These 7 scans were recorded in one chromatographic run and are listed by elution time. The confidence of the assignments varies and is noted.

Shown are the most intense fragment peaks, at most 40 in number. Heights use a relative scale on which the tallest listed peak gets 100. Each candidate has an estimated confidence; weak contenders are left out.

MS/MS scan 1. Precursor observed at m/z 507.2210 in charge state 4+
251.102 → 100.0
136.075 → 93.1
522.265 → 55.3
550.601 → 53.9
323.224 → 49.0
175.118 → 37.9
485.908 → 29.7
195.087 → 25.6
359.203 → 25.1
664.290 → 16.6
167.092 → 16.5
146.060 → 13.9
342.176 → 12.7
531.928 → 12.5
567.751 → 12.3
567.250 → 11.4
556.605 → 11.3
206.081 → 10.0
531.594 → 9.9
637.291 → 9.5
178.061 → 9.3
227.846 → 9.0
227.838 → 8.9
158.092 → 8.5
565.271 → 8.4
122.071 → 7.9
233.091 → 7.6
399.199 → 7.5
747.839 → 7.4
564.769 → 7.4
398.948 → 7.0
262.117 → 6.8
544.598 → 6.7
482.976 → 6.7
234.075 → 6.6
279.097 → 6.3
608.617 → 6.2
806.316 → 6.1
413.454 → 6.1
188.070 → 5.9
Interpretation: (tmtpro)-DYGHS(ph)SSRDDYPSR
Match confidence: 0.30
Lower-ranked matches: (tmtpro)-DY(ph)GHSSSRDDYPSR [0.30]; (tmtpro)-DYGHSS(ph)SRDDYPSR [0.15]; (tmtpro)-DYGHSSS(ph)RDDYPSR [0.10]
Identified fragments for the first candidate:
136.08 immonium Y
158.09 y1-NH3
175.12 y1
342.18 y3-NH3
359.20 y3
522.27 y4
637.29 y5

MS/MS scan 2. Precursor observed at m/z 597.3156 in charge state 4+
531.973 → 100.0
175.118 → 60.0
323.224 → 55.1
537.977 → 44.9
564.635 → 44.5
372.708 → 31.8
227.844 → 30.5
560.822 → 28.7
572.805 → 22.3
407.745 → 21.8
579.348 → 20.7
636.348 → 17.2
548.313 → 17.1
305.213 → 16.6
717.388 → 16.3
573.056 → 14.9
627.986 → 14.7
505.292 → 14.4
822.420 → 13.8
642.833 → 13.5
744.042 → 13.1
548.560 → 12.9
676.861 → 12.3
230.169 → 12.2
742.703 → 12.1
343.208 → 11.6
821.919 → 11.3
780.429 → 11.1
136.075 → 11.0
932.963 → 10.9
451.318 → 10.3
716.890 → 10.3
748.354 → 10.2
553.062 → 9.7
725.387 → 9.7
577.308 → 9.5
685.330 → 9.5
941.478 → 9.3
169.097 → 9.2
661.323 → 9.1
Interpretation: (tmtpro)-AEPGEGTRPATVGDSSARPAR
Match confidence: 0.90
Identified fragments:
175.12 y1
305.21 cleaved tag
343.21 y3
372.71 y7++
505.29 b2
627.99 y19+++
642.83 y13++
821.92 b14++
822.42 b14++ isotope
932.96 y19-NH3++
941.48 y19++

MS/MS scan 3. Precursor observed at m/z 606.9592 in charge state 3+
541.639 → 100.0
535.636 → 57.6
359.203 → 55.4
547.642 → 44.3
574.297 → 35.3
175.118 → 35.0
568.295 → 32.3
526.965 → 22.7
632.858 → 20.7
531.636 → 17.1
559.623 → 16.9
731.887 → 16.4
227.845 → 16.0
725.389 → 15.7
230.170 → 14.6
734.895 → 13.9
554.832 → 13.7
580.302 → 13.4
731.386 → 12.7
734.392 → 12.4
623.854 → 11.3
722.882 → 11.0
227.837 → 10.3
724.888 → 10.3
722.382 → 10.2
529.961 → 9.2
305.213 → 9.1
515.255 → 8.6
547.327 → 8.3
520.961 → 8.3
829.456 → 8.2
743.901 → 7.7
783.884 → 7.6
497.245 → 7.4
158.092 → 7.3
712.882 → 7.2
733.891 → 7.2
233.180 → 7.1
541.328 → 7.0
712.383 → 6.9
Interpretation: (tmtpro)-K(tmtpro)GGSTS(ph)SS(ph)PSR
Match confidence: 0.40
Lower-ranked matches: (tmtpro)-K(tmtpro)GGS(ph)TSSS(ph)PSR [0.20]; (tmtpro)-K(tmtpro)GGST(ph)SSS(ph)PSR [0.15]; (tmtpro)-K(tmtpro)GGSTS(ph)S(ph)SPSR [0.05]
Identified fragments for the first candidate:
158.09 y1-NH3
175.12 y1
305.21 cleaved tag
359.20 y3
515.26 y5-H3PO4
554.83 b6-H3PO4++
574.30 precursor-H3PO4+++

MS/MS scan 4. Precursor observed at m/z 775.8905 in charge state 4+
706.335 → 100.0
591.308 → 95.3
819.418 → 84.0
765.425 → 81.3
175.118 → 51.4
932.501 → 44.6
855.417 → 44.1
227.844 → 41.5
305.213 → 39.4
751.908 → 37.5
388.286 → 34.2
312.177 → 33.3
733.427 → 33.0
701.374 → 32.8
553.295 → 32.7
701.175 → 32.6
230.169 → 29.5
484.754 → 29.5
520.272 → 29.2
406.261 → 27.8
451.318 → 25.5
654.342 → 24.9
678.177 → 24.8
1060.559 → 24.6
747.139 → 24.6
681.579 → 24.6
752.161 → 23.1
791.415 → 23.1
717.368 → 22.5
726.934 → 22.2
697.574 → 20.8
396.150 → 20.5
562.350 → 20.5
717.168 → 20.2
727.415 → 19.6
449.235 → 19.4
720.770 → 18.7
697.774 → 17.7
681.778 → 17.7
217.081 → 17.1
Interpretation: (tmtpro)-TM(ox)TSNLEK(tmtpro)SS(ph)QEQLLDAAHHR
Match confidence: 0.60
Lower-ranked matches: (tmtpro)-TM(ox)TSNLEK(tmtpro)S(ph)SQEQLLDAAHHR [0.40]
Identified fragments for the first candidate:
175.12 y1
305.21 cleaved tag
312.18 y2
406.26 b1
449.24 y3
520.27 y4
553.30 b2
562.35 int. EK(tmtpro)
591.31 y5
654.34 b3
706.34 y6
765.43 b8++
791.42 b5-CH4SO
819.42 y7
855.42 b5
932.50 y8
1060.56 y9

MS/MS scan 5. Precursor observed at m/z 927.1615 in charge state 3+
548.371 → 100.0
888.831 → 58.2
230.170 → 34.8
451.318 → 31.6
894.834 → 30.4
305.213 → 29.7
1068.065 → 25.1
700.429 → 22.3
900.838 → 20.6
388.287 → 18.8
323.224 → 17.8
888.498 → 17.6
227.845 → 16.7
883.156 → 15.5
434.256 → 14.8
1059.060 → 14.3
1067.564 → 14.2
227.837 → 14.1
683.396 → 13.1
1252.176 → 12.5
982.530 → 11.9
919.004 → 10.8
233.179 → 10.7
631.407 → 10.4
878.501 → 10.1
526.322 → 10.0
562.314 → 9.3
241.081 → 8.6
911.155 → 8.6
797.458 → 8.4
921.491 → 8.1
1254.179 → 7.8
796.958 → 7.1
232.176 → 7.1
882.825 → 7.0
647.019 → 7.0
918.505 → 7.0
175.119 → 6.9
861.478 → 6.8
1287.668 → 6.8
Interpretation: (tmtpro)-EQLK(tmtpro)EELNENQST(ph)PK(tmtpro)
Match confidence: 0.90
Lower-ranked matches: (tmtpro)-EQLK(tmtpro)EELNENQS(ph)TPK(tmtpro) [0.05]
Identified fragments for the first candidate:
305.21 cleaved tag
434.26 b1
451.32 y1
548.37 y2
562.31 b2
631.41 y3-H3PO4
683.40 b6++
796.96 b8++
797.46 b8++ isotope
861.48 b9++
918.51 b10++
919.00 b10++ isotope
921.49 precursor-NH3+++
982.53 b11++
1067.56 b13-H3PO4++
1068.07 b13-H3PO4++ isotope

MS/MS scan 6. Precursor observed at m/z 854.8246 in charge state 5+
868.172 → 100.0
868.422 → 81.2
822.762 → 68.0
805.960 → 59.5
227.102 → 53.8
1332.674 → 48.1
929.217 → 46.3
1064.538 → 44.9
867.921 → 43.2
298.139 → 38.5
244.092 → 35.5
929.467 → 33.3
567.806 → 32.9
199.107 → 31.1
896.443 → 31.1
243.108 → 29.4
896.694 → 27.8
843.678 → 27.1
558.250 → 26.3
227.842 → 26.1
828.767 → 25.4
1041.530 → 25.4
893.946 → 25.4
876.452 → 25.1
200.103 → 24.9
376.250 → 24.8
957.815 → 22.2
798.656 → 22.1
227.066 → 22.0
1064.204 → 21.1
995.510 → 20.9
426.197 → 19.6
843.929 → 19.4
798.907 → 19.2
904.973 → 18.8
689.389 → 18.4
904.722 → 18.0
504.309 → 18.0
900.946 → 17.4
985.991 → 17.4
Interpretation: (tmtpro)-AQQGPSAQGK(tmtpro)PTYFREEEEEIHS(ph)PTLLPEAQN
Match confidence: 0.35
Lower-ranked matches: (tmtpro)-AQQGPS(ph)AQGK(tmtpro)PTYFREEEEEIHSPTLLPEAQN [0.15]
Identified fragments for the first candidate:
243.11 y2-H2O
244.09 y2-NH3
376.25 b1
504.31 b2
558.25 y5
689.39 b4
828.77 b17+++
957.82 b20+++
995.51 b21+++

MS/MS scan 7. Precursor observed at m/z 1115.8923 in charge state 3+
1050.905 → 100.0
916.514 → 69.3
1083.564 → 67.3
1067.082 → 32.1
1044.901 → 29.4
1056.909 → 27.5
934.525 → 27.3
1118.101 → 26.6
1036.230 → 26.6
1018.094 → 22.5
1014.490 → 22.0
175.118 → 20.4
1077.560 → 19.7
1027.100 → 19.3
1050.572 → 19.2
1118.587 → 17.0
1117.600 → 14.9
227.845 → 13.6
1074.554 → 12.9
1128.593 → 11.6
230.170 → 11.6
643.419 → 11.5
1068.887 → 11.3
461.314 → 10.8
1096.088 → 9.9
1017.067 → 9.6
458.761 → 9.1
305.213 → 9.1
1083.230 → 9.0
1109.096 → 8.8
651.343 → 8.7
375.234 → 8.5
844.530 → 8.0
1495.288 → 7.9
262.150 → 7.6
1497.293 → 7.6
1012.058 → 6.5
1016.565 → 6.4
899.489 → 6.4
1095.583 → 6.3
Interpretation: (tmtpro)-RIS(ph)SADPDK(tmtpro)LQTEPLSTS(ph)FEISR
Match confidence: 0.25
Lower-ranked matches: (tmtpro)-RIS(ph)SADPDK(tmtpro)LQTEPLS(ph)TSFEISR [0.20]; (tmtpro)-RISS(ph)ADPDK(tmtpro)LQTEPLSTS(ph)FEISR [0.15]; (tmtpro)-RISS(ph)ADPDK(tmtpro)LQTEPLS(ph)TSFEISR [0.10]
Identified fragments for the first candidate:
175.12 y1
262.15 y2
305.21 cleaved tag
375.23 y3
458.76 b6-H3PO4++
461.31 b1
643.42 b3-H3PO4
651.34 y5
916.51 b6-H3PO4
1014.49 b6
1016.57 b13-H3PO4++
1017.07 b13-H3PO4++ isotope
1083.23 precursor-H3PO4+++
1117.60 y17-H3PO4++
1118.10 y17-H3PO4++ isotope
1118.59 y10-H3PO4
1128.59 b8-H3PO4

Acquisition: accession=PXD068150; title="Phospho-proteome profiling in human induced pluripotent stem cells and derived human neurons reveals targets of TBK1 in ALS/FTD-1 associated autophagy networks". Taxon: Homo sapiens. The sample: method: TMTpro 18-plex, Orbitrap HCD MS2. Digest: trypsin. These are HCD spectra.